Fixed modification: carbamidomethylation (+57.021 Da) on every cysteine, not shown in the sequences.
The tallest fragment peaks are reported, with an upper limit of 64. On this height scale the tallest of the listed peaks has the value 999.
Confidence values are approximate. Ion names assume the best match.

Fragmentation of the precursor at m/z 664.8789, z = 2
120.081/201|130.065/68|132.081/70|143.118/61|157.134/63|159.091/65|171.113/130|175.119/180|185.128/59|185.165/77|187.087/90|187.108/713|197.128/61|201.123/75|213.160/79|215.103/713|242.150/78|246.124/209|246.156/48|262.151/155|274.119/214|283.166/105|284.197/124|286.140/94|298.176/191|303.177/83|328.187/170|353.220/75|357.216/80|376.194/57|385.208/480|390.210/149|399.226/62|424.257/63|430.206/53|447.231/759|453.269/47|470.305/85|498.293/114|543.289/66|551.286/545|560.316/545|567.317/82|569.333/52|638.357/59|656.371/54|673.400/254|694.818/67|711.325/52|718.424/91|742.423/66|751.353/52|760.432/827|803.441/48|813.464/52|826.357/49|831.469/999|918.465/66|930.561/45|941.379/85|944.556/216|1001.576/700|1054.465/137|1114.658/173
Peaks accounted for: 246.16 is y2+ +RA, 303.18 is y3+ +G, 390.21 is y4+ +S, 447.23 is y5+ +G, 560.32 is y6+ +L, 673.40 is y7+ +L, 760.43 is y8+ +S, 831.47 is y9+ +A, 944.56 is y10+ +L, 1001.58 is y11+ +G, 1114.66 is y12+ +L, 215.10 is b2+ +DV, 328.19 is b3+ +L, 385.21 is b4+ +G, 498.29 is b5+ +L, 569.33 is b6+ +A, 430.21 is y5-NH3+, 543.29 is y6-NH3+, 742.42 is y8-H2O+, 813.46 is y9-H2O+, 638.36 is b7-H2O+, 187.11 is a2+, 357.22 is a4+, 143.12 is internal LG-CO, 157.13 is internal LA-CO, 171.11 is internal LG, 185.13 is internal LA, 185.17 is internal VL-CO, 201.12 is internal SL, 213.16 is internal VL, 242.15 is internal GLA, 284.20 is internal LGL
Peptide: DVLGLASLLGSGRA
P(correct): 0.99
Chemical formula: C57H101N17O19 | Theoretical neutral mass: 1327.7460 Da | Cleavages seen: 11 of 13 | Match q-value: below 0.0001 | Organism: Frankia alni | Stretches of unproven order: D1-V2, R13-A14

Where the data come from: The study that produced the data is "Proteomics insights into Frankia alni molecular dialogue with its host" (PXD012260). The sample was sourced from Frankia alni ACN14a. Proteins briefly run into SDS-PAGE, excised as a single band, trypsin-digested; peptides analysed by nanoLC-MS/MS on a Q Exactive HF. For digestion, trypsin was used.